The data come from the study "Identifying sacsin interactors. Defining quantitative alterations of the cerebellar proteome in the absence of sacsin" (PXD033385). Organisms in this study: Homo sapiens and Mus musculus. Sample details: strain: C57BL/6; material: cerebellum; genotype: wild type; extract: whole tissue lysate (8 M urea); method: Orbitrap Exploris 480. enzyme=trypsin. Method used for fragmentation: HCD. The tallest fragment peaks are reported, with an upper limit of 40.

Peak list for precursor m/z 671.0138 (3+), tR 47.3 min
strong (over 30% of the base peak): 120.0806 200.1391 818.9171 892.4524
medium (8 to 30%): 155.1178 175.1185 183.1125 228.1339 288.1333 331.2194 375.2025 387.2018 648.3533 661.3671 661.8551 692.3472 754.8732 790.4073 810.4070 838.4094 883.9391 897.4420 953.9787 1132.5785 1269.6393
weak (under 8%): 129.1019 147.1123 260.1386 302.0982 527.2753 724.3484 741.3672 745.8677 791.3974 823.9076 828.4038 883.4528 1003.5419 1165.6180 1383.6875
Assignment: NLFGPVNHEELTRDLEK [0.99]
PTMs: none
Mass error: +1.3 ppm
Explained intensity: 70%
From protein: Cyclin-dependent kinase inhibitor 1B (Cdkn1b, P46414)
Organism: Mus musculus
Measured neutral mass: 2010.020 Da
Residues whose order the peaks leave open: N1-L2, P5-V6, E10-E16
Assignments: 120.08 is immonium F; 129.10 is y1-H2O+; 147.11 is y1+; 200.14 is a2+; 228.13 is b2+; 375.20 is b3+; 692.35 is y11++; 745.87 is b13-NH3++; 790.41 is y13++; 810.41 is y14-NH3++; 818.92 is y14++; 883.45 is y15-H2O++; 883.94 is y15-NH3++; 892.45 is y15++; 1003.54 is y8+; 1132.58 is y9+; 1269.64 is y10+; 1383.69 is y11+